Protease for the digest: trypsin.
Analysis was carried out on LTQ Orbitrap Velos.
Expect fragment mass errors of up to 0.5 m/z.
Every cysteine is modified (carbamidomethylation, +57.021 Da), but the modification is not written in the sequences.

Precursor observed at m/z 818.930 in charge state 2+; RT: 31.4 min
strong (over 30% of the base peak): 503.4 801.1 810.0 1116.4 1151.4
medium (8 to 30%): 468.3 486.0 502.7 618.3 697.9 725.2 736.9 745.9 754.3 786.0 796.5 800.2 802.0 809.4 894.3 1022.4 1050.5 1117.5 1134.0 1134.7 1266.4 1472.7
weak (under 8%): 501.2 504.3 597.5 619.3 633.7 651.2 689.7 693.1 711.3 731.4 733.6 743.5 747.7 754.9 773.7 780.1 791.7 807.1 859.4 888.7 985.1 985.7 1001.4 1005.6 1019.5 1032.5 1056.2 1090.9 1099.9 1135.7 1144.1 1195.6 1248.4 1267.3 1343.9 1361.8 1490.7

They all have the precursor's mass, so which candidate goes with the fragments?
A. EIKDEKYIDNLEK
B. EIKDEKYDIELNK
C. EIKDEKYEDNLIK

Option A, EIKDEKYIDNLEK. Matched b and y ion counts: 18 for A, 14 for B and 13 for C.

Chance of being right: 99%
Annotation: 468.3: b4-H2O | 486.0: b4 | 503.4: y4 | 504.3: y4 isotope | 618.3: y5 | 619.3: y5 isotope | 633.7: y10 2+ | 697.9: y11 2+ | 725.2: b6-H2O | 731.4: y6 | 754.3: y12 2+ | 810.0: precursor-H2O 2+ | 894.3: y7 | 1001.4: b8-H2O | 1019.5: b8 | 1022.4: y8 | 1116.4: b9-H2O | 1151.4: y9 | 1266.4: y10 | 1267.3: y10 isotope | 1361.8: b11 | 1472.7: b12-H2O